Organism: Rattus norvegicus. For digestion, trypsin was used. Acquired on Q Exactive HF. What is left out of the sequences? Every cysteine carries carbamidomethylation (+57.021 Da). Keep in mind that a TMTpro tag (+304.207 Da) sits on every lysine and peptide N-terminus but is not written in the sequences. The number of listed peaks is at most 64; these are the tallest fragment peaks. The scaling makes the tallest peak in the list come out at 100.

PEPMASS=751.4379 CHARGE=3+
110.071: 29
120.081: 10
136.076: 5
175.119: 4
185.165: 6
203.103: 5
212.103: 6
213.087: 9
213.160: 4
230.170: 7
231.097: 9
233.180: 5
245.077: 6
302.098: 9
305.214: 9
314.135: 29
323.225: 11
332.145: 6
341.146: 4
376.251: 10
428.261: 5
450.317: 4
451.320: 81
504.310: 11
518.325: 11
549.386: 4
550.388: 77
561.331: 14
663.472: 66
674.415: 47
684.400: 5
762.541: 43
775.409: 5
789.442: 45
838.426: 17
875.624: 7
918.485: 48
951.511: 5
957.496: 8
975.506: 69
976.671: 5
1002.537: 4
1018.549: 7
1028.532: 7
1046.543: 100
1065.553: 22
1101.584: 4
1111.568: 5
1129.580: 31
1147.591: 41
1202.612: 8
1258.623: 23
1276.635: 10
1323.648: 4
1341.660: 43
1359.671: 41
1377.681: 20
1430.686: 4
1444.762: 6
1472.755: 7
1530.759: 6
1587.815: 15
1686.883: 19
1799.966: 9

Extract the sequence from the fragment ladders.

The precursor is at m/z 751.4379, its charge is 3+, and its neutral mass is 2251.292 Da.

The y ladder begins at 19.018 (water plus a proton) and is read from the C-terminus:
y1 451.320: +432.302 = K(+304.21)
y2 550.388: +99.068 = V
y3 663.472: +113.084 = L/I
y4 762.541: +99.069 = V
y5 875.624: +113.083 = L/I
y6 976.671: +101.047 = T
The last y ion falls 1275.63 short of MH+, which corresponds to an unread stretch

b series (read from the N-terminus; start 1.007, a proton):
b1 376.251: +375.244 = A with the terminal +304.21
b2 504.310: +128.059 = Q
b3 561.331: +57.021 = G
b4 674.415: +113.084 = L/I
b5 789.442: +115.027 = D
b6 918.485: +129.043 = E
b7 975.506: +57.021 = G
b8 1046.543: +71.037 = A
b9 1147.591: +101.048 = T
b10 1276.635: +129.044 = E
b11 1377.681: +101.046 = T

The peptide AQGLDEGATETLVLVK is the match, with a theoretical mass of 2251.292 Da. The masses do not tell L from I, so that choice is not read from the ladders.

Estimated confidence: 99%
Explained peaks: 185.165 internal-LV-CO; 203.103 internal-TE-CO; 213.087 internal-TE-H2O; 213.160 internal-LV; 231.097 internal-TE; 245.077 internal-DE; 302.098 internal-DEG; 305.214 cleaved tag; 314.135 internal-TET-H2O; 332.145 internal-TET; 376.251 b1+; 451.320 y1+; 504.310 b2+; 550.388 y2+; 561.331 b3+; 663.472 y3+; 674.415 b4+; 762.541 y4+; 789.442 b5+; 875.624 y5+; 918.485 b6+; 957.496 b7-H2O+; 975.506 b7+; 976.671 y6+; 1018.549 a8+; 1028.532 b8-H2O+; 1046.543 b8+; 1129.580 b9-H2O+; 1147.591 b9+; 1258.623 b10-H2O+; 1276.635 b10+; 1359.671 b11-H2O+; 1377.681 b11+; 1472.755 b12-H2O+